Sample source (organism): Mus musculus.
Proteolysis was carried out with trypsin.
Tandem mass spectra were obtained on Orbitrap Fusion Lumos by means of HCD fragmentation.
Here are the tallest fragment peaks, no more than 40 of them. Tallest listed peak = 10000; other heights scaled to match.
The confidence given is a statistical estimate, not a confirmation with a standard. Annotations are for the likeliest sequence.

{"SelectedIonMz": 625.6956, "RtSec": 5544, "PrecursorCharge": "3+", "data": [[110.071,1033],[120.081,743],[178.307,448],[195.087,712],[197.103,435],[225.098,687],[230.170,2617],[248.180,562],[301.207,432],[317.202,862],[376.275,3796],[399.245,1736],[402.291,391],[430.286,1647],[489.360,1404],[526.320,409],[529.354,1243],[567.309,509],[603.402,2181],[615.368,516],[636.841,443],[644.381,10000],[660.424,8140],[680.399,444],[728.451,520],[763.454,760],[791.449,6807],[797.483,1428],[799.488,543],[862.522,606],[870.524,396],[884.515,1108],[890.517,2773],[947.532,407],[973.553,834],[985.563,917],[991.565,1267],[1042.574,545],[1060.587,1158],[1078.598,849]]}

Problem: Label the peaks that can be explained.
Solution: 376.275 (y1) | 489.360 (y2) | 603.402 (y3) | 660.424 (y4) | 797.483 (y5) | 399.245 (y5^2+) | 884.515 (y6) | 985.563 (y7) | 317.202 (b1) | 430.286 (b2) | 529.354 (b3) | 644.381 (b4) | 791.449 (b5) | 890.517 (b6) | 991.565 (b7) | 1078.598 (b8) | 636.841 (b10^2+) | 973.553 (b7-H2O) | 1060.587 (b8-H2O) | 402.291 (a2) | 763.454 (a5) | 862.522 (a6) | 195.087 (internal-HG) | 197.103 (internal-SH-CO) | 225.098 (internal-SH) | 110.071 (immonium H) | 120.081 (immonium F) | 230.170 (whole tag)

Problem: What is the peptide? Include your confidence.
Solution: (tmt)-SIVDFVTSHGNIK(tmt)
Conf.: 99%

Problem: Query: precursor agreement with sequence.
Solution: theoretical_mz=625.6962; error=-0.9 ppm.

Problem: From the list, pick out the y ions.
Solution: y1, y2, y3, y4, y5, y6 and y7.

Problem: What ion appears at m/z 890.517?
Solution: The signal at m/z 890.517 is annotated b6: the first 6 residues (SIVDFV), charge 1+.